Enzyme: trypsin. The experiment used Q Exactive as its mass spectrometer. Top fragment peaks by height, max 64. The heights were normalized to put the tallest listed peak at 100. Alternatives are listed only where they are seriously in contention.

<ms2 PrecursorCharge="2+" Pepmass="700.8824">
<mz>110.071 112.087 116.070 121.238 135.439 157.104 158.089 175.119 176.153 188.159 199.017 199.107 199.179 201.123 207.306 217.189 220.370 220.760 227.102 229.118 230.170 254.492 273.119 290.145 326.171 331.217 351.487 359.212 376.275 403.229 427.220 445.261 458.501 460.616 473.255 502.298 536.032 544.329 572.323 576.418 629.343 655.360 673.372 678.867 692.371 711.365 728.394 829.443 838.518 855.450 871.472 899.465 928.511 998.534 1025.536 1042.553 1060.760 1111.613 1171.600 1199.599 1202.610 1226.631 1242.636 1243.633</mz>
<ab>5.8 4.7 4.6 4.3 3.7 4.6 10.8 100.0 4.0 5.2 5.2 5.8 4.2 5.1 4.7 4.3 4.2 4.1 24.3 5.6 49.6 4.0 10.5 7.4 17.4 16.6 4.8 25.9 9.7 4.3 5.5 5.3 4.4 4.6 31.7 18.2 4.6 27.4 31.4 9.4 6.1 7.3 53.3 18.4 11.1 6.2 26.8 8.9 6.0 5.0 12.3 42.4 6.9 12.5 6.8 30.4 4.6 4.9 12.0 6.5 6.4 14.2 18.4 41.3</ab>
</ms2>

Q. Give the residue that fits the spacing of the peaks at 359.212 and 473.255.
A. gap=114.043; residue=asparagine (N); residue mass=114.043

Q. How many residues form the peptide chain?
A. It contains 10 residues.

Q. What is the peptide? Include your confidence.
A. [+229.1629]-ENVTPEVLDR
Posterior probability: 99%
Not ruled out: none in contention

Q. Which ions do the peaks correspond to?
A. {"175.119": "y1", "290.145": "y2", "403.229": "y3", "502.298": "y4", "728.394": "y6", "829.443": "y7", "928.511": "y8", "1042.553": "y9", "359.212": "b1", "473.255": "b2", "572.323": "b3", "673.372": "b4", "899.465": "b6", "998.534": "b7", "1111.613": "b8", "273.119": "y2-NH3", "711.365": "y6-NH3", "655.360": "b4-H2O", "331.217": "a1", "445.261": "a2", "544.329": "a3", "871.472": "a6", "692.371": "precursor-NH3^2", "199.107": "internal-TP", "201.123": "internal-VT", "227.102": "internal-PE", "229.118": "internal-EV", "326.171": "internal-PEV", "427.220": "internal-VTPE", "112.087": "Imm-R-NH3", "230.170": "tag ion"}

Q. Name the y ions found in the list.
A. y1, y2, y3, y4, y6, y7, y8 and y9.

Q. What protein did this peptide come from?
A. Glutamate-rich protein 5 (ERICH5, Q6P6B1), residues 264 to 273.

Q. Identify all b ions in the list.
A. b1, b2, b3, b4, b6, b7 and b8.

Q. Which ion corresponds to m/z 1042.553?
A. m/z 1042.553 is assigned as y9, that is, the last 9 residues (NVTPEVLDR), charge 1+.